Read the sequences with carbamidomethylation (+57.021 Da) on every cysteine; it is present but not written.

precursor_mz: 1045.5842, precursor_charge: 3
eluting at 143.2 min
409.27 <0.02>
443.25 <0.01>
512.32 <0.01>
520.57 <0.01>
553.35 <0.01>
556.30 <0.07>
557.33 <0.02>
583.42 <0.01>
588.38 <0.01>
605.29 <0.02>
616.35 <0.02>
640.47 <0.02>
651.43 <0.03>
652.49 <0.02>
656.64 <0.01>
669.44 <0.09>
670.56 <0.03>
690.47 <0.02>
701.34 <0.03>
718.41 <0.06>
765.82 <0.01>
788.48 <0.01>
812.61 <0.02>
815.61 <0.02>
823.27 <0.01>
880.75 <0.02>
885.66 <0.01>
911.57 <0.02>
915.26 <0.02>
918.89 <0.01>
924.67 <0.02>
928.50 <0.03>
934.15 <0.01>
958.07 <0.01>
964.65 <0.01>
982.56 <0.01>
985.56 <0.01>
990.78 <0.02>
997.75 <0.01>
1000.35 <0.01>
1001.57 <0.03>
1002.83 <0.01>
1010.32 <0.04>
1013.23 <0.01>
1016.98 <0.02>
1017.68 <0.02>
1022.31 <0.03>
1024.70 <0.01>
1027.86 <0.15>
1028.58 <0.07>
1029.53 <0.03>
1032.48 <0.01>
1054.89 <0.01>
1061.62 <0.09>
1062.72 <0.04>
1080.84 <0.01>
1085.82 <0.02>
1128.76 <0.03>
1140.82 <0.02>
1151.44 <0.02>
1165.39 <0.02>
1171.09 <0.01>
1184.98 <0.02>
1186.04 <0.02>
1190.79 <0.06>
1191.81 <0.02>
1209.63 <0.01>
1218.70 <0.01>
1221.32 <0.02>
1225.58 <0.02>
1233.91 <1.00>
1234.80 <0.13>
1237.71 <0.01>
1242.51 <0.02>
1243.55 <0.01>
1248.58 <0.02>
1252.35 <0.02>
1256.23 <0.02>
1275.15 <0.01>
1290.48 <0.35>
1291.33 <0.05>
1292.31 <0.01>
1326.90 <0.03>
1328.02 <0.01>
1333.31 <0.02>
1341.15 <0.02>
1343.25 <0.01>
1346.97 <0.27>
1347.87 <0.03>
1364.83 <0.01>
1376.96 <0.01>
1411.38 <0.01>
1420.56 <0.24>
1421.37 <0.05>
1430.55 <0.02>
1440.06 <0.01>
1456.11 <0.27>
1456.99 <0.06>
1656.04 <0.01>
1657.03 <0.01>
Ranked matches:
1. SHAFLLPLMQLIDSEIK[Label:13C(6)15N(2)]EPQAIVVAPTR[Label:13C(6)15N(4)] - secure, 99%
Modifications: a heavy SILAC label on K17 and a heavy SILAC label on R28; Calculated mass: 3133.7328 Da; Error: -0.7 ppm; Backbone bonds with an ion: 10 of 27; From protein: DEAD-box ATP-dependent RNA helicase CshB (cshB, A0A0H3KGR0); Residues: 55-82; Taxon: Staphylococcus aureus; Neutral mass: 3133.731 Da; Order taken from the database: S1-H2, P7-L8, M9-I16, P19-A21, I22-R28
Marked peaks: 1061.62 (y10); 1190.79 (y11); 1326.90 (y12); 1128.76 (y20²⁺); 1233.91 (y22²⁺); 1290.48 (y23²⁺); 1346.97 (y24²⁺); 1420.56 (y25²⁺); 1456.11 (y26²⁺); 556.30 (b5); 669.44 (b6); 1186.04 (b21²⁺); 651.43 (b6-H2O); 1028.58 (b18-H2O²⁺); 557.33 (b5+i); 670.56 (b6+i); 1062.72 (y10+i); 1191.81 (y11+i); 1328.02 (y12+i)

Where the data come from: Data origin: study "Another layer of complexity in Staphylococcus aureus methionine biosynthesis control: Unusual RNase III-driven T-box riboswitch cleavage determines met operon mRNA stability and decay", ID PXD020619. Biological source: Staphylococcus aureus subsp. aureus str. Newman. Proteolysis: trypsin. Fragmentation method: CID. Fragment m/z values are accurate only to about 0.5.